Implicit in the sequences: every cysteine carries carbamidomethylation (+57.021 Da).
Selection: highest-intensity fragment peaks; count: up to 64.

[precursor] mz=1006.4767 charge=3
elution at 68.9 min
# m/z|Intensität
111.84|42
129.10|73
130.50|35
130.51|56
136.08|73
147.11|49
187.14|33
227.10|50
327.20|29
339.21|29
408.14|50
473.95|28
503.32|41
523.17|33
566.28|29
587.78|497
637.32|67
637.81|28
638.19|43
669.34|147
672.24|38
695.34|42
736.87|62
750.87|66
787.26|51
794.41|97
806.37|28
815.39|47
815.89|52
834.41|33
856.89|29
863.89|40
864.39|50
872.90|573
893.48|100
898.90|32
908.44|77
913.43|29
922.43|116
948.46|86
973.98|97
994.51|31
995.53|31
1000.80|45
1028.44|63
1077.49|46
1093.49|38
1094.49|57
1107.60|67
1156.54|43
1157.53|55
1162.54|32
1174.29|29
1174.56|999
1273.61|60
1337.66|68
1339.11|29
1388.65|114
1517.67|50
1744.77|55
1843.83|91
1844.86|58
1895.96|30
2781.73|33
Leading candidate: DKLNSHVVTIDDYEDVPENSEDDLKK
Estimated probability: 0.99
Chemical formula: C128H201N33O51
Theoretical neutral mass: 3016.4149 Da
Matched intensity: 77%
Taxon: Marchantia polymorpha
Peak identities: 1174.56 (y_10) | 872.90 (b_15++) | 587.78 (y_10++) | 669.34 (b_12++) | 922.43 (b_16++) | 1388.65 (y_12) | 893.48 (b_8) | 794.41 (b_7) | 948.46 (y_8) | 129.10 (y_1-H2O) | 136.08 (Imm-Y) | 1337.66 (b_12) | 637.32 (y_11++) | 1107.60 (b_10) | 750.87 (b_13++) | 1273.61 (y_11) | 1157.53 (y_10-NH3) | 1744.77 (b_15) | 815.89 (b_14++ isotope) | 227.10 (b_2-NH3) | 1517.67 (y_13) | 864.39 (b_15-NH3++) | 408.14 (int. DYE) | 147.11 (y_1) | 815.39 (b_14++) | 1077.49 (y_9) | 1000.80 (precursor-NH3+++) | 1156.54 (y_10-H2O) | 695.34 (b_6) | 503.32 (y_4) | 863.89 (b_15-H2O++) | 672.24 (int. PENSED) | 523.17 (int. DDYE) | 834.41 (y_7) | 913.43 (b_16-H2O++) | 339.21 (b_3-H2O) | 806.37 (b_14-H2O++)

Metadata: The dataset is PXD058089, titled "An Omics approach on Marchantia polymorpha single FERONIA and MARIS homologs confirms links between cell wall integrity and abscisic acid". The origin of the sample is Marchantia polymorpha. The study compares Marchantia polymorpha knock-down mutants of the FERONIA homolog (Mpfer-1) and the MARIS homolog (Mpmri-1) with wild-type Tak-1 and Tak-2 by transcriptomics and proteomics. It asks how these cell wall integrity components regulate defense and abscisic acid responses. The sample: run type: fraction series; material: thallus with rhizoids; pooled conditions: Tak-1, Tak-2, Mpfer-1, Mpmri-1; extract: strong cation exchange fractionation; fraction: SCX fraction 7. The protein sample was treated with trypsin for digestion. The instrument in this experiment was Q Exactive Plus; ions were fragmented by HCD.